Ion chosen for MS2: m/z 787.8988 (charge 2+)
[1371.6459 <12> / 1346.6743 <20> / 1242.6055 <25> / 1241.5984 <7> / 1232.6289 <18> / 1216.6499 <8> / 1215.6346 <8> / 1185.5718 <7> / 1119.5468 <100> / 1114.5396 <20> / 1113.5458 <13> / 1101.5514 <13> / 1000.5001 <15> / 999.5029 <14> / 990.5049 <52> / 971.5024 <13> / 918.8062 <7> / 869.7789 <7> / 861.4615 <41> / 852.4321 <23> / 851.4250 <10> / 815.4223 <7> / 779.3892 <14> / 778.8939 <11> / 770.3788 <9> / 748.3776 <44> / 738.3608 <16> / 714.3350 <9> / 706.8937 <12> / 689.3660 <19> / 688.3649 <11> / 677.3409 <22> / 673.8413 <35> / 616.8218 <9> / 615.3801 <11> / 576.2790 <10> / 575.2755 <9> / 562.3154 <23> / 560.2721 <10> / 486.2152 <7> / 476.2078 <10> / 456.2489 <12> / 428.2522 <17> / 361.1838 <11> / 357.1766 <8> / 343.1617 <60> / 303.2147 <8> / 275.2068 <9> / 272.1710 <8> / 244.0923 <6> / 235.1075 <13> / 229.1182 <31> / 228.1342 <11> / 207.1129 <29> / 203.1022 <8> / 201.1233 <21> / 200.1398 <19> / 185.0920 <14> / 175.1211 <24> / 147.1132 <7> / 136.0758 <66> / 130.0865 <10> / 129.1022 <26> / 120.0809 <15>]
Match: VENIEELADQMKR
Conf.: 99%
Also possible: none in contention
PTMs: none
Precursor error: +3.8 ppm
Bonds covered: 11 of 12
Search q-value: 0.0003
Source protein: Pyruvate carboxylase (Celly_2420, F0RHH1)
Position in protein: 170-182
Protein's organism: Cellulophaga lytica
Observed mass: 1573.783 Da
Stretches of unproven order: Q10-M11
Assignments:
175.1211 y1
303.2147 y2
562.3154 y4
677.3409 y5
748.3776 y6
861.4615 y7
990.5049 y8
1119.5468 y9
560.2721 y9++
1232.6289 y10
616.8218 y10++
1346.6743 y11
673.8413 y11++
738.3608 y12++
229.1182 b2
343.1617 b3
456.2489 b4
714.3350 b6
201.1233 a2
428.2522 a4
778.8939 p-H2O++
779.3892 p-NH3++
200.1398 int NI-CO
228.1342 int NI
244.0923 int EN
357.1766 int ENI

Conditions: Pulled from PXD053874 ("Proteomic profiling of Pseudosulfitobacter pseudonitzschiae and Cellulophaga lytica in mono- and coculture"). Organisms in this study: Cellulophaga lytica and Pseudosulfitobacter pseudonitzschiae. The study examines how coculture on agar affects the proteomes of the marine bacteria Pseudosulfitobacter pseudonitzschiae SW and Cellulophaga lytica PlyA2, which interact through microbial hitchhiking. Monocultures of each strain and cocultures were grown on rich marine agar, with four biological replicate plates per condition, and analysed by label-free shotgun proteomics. Sample conditions: material: cells from agar colonies; medium: RMAR agar (1.2% agar). enzyme=trypsin. Spectra from Orbitrap Exploris 480, fragmentation method HCD.